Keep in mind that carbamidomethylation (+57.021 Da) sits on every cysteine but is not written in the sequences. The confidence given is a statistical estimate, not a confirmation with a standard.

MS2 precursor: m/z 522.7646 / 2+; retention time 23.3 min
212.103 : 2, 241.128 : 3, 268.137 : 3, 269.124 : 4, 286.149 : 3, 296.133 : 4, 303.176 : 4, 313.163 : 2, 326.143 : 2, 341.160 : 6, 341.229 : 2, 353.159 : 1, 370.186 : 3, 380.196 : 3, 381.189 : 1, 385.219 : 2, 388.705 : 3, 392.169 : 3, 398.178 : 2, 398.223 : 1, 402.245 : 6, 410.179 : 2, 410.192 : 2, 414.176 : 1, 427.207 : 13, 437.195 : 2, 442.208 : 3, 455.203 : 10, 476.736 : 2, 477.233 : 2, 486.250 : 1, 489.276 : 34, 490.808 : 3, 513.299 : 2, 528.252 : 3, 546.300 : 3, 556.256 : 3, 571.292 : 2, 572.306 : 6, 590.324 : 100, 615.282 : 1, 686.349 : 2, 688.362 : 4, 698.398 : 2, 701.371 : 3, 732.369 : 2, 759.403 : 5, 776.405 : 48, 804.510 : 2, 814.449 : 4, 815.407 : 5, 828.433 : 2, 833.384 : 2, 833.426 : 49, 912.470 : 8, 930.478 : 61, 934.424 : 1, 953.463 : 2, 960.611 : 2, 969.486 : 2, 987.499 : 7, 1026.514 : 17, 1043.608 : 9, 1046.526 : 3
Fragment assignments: b3 = 212.103; a4 = 241.128; b4 = 269.124; y2-NH3 = 286.149; y2 = 303.176; int(PGW) = 341.160; y6-NH3²⁺ = 380.196; y3-NH3 = 385.219; y6²⁺ = 388.705; int(GPGW) = 398.178; y3 = 402.245; a5 = 427.207; b5-H2O = 437.195; int(PGWT) = 442.208; b5 = 455.203; y4 = 489.276; a6 = 528.252; b6 = 556.256; y5 = 590.324; y6 = 776.405; y7-H2O = 815.407; y7 = 833.426; y8-H2O = 912.470; y8 = 930.478; y9-H2O = 969.486; y9 = 987.499
Proposed peptide: GGPGWTSVQR
Estimated confidence: almost certain, 99%
Close rivals: n/a
PTMs: none | Elemental formula: C45H69N15O14 | Matched intensity: 78% | Backbone bonds with an ion: 8 of 9 | Protein: Acyl-CoA dehydrogenase (CCNA_01368, A0A0H3C7R5) | Organism: Caulobacter vibrioides | Observed mass: 1043.515 Da

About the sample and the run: organism=Caulobacter vibrioides NA1000. Sample details: strain: NA1000; material: whole cells. Protease used: trypsin. Recorded on timsTOF Pro.